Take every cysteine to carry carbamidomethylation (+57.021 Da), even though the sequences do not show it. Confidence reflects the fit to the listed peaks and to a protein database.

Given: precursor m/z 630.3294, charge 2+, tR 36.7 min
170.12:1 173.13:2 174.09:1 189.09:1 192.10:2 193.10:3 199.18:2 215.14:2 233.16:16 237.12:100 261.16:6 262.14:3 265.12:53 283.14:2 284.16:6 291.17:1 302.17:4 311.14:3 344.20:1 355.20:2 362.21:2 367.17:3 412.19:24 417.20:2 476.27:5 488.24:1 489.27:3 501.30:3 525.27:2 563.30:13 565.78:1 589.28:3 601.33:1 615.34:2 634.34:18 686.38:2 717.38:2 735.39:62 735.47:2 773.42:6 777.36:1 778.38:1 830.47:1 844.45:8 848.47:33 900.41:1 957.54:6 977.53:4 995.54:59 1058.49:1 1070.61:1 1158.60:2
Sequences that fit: {"TYFITASK(+86.04)DK": "90%"}
Modified residues: hydroxyisobutyrylation on K8
Chemical formula: C58H90N12O19
Error: -0.2 ppm
Explained intensity: 88%
Cleavages seen: 8 of 9
Precursor neutral mass: 1258.644 Da
Ion assignments: y2+ = 262.14; y3+ = 476.27; y4+ = 563.30; y5+ = 634.34; y6+ = 735.39; y7+ = 848.47; y8+ = 995.54; y9+ = 1158.60; b2+ = 265.12; b3+ = 412.19; b4+ = 525.27; y6-H2O+ = 717.38; y7-H2O+ = 830.47; y8-H2O+ = 977.53; y8-H2O++ = 489.27; a2+ = 237.12; internal-IT = 215.14; internal-FI-CO = 233.16; internal-FI = 261.16; internal-YF-CO = 283.14; internal-SK(+86.04)-H2O = 284.16; internal-SK(+86.04) = 302.17; internal-YF = 311.14; internal-FIT-H2O = 344.20; internal-FIT = 362.21; internal-SK(+86.04)D = 417.20; internal-ASK(+86.04)D = 488.24

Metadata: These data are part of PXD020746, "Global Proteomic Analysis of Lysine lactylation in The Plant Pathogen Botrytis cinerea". Conditions of this sample: organism: Botrytis cinerea; strain: B05.10; material: mycelium; genotype: wild type; medium: YEPD; extract: anti-lactyllysine enriched tryptic peptides. The peptides come from proteins digested with trypsin. Acquired on Q Exactive HF with HCD.